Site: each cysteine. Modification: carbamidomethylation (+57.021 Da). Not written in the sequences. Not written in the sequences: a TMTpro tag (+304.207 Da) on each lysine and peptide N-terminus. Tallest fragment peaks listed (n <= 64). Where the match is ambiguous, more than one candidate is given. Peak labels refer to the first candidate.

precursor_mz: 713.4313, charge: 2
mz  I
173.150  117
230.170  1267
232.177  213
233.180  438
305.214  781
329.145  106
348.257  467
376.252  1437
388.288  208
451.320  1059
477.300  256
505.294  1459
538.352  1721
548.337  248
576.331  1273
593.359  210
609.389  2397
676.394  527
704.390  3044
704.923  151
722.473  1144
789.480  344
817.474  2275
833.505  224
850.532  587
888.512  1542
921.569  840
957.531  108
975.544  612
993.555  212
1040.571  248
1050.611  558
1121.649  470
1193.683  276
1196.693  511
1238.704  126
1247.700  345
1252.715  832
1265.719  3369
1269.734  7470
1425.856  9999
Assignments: y(1) = 451.320, y(2) = 538.352, y(3) = 609.389, y(4) = 722.473, y(5) = 850.532, y(6) = 921.569, y(7) = 1050.611, b(1) = 376.252, b(2) = 505.294, b(3) = 576.331, b(4) = 704.390, b(5) = 817.474, b(6) = 888.512, b(7) = 975.544, y(5)-NH3 = 833.505, b(7)-H2O = 957.531, a(1) = 348.257, a(2) = 477.300, a(3) = 548.337, a(4) = 676.394, a(5) = 789.480, p-NH3^2 = 704.923, p = 1425.856, int EAQ = 329.145, tag ion = 305.214
Matches: {"AEAQIASK": "99%"}
Formula: C50[13C]14H110N12[15N]4O19
Error: -0.3 ppm
Explained intensity: 67%
Cleavages seen: 7 of 7
Protein: Aspartate aminotransferase (GOT2, A0A9F2R7H5)
Position in protein: 77-84
Species: Python bivittatus
Order taken from the database: none

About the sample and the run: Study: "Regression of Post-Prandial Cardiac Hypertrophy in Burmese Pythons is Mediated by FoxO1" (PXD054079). Sample from Python bivittatus. Experimental condition: material: heart ventricle tissue; mixed: pooled feeding timepoints (TMT multiplex). The digest was prepared with trypsin. The data come from Q Exactive HF-X. Peaks come from MaxQuant's processed lists, in which most multiply charged fragments are given as 1+.